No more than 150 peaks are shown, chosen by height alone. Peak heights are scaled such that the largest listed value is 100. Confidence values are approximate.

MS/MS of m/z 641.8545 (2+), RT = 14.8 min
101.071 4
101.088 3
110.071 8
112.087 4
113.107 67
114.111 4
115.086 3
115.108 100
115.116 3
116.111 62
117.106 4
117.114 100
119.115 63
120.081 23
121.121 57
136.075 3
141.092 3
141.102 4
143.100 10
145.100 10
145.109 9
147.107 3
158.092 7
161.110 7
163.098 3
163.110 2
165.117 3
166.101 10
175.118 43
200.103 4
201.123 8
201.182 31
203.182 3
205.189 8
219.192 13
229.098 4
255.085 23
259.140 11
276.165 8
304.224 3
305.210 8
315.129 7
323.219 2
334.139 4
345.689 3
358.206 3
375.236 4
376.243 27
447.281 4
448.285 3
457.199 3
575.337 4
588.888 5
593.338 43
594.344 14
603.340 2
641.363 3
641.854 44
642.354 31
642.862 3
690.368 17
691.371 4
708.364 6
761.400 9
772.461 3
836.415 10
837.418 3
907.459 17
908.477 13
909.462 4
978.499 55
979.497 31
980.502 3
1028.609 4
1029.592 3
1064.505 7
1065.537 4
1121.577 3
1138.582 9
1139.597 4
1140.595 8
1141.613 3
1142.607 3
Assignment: (+304.21)-AAQDAFVTR
ID confidence: secure, 99%
Not ruled out: -
Monoisotopic mass: 1281.6984 Da
Mass error: -3.1 ppm
Share of listed intensity explained: 70%
Cleavages seen: 8 of 8
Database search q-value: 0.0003
Source protein: Fructose-bisphosphate aldolase (A0A161BXA8)
Protein positions: 323-331
Organism: Ctenopharyngodon idella
Neutral mass: 1281.694 Da
Explained peaks:
- 117.11: tag reporter
- 115.11: tag reporter
- 113.11: tag reporter
- 119.12: tag reporter
- 116.11: tag reporter
- 121.12: tag reporter
- 641.85: precursor++
- 175.12: y1
- 593.34: y5
- 642.35: precursor++ M+1
- 376.24: b1
- 690.37: b4
- 907.46: y8
- 594.34: y5 M+1
- 908.48: b6
- 259.14: y2-NH3
- 836.42: y7
- 761.40: b5
- 201.12: internal-VT
- 305.21: cleaved tag
- 276.17: y2
- 315.13: internal-AQD
- 158.09: y1-NH3
- 708.36: y6
- 334.14: internal-DAF
- 575.34: b3
- 200.10: internal-AQ
- 101.07: imm Q
- 691.37: b4 M+1
- 375.24: y3
- 447.28: b2
- 112.09: imm R-NH3
- 117.11: tag reporter
- 114.11: tag reporter
- 358.21: y3-NH3
- 115.12: tag reporter
- 837.42: y7 M+1
- 642.86: precursor++ M+2

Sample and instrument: Digested with trypsin. Instrument: Q Exactive.